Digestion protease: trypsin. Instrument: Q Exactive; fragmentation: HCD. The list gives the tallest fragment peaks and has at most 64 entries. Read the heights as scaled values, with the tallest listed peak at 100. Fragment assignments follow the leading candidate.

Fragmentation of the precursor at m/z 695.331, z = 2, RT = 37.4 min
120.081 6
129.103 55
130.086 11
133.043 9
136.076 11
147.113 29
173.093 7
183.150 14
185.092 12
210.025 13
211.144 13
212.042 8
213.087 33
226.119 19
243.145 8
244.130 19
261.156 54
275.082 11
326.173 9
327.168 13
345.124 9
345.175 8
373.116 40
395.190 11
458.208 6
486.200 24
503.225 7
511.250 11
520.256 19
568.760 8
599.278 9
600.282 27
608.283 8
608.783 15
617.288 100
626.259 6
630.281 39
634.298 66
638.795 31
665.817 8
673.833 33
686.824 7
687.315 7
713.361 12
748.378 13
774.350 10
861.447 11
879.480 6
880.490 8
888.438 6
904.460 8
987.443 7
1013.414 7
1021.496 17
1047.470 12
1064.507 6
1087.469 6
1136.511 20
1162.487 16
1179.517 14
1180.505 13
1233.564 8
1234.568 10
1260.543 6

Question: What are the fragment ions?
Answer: 147.113 -> y1+ +K; 261.156 -> y2+ +N; 520.256 -> y4+ +C[Carbamidomethyl]V; 634.298 -> y5+ +N; 904.460 -> y7+ +LR[Deamidated]; 1064.507 -> y8+ +C[Carbamidomethyl]; 1179.517 -> y9+ +D; 638.795 -> y10++ +P; 211.144 -> b2+ +IP; 326.173 -> b3+ +D; 486.200 -> b4+ +C[Carbamidomethyl]; 599.278 -> b5+ +L; 129.103 -> y1-H2O+; 130.086 -> y1-NH3+; 243.145 -> y2-H2O+; 244.130 -> y2-NH3+; 503.225 -> y4-NH3+; 774.350 -> y6-NH3+; 1047.470 -> y8-NH3+; 1162.487 -> y9-NH3+; 630.281 -> y10-NH3++; 1013.414 -> b8-NH3+; 183.150 -> a2+; 458.208 -> a4+; 686.824 -> precursor-NH3++; 373.116 -> int PDC[Carbamidomethyl]; 133.043 -> immonium C(cam)

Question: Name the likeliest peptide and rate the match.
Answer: IPDC[Carbamidomethyl]LR[Deamidated]NC[Carbamidomethyl]VNK
Match probability: 0.90

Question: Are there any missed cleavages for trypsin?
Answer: Missed cleavages: none.

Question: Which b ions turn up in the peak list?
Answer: b2, b3, b4 and b5.

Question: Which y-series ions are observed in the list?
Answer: y1, y2, y4, y5, y7, y8, y9 and y10.

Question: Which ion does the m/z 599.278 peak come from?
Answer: What appears at m/z 599.278 is b5+, namely the first 5 residues (IPDCL), charge 1+.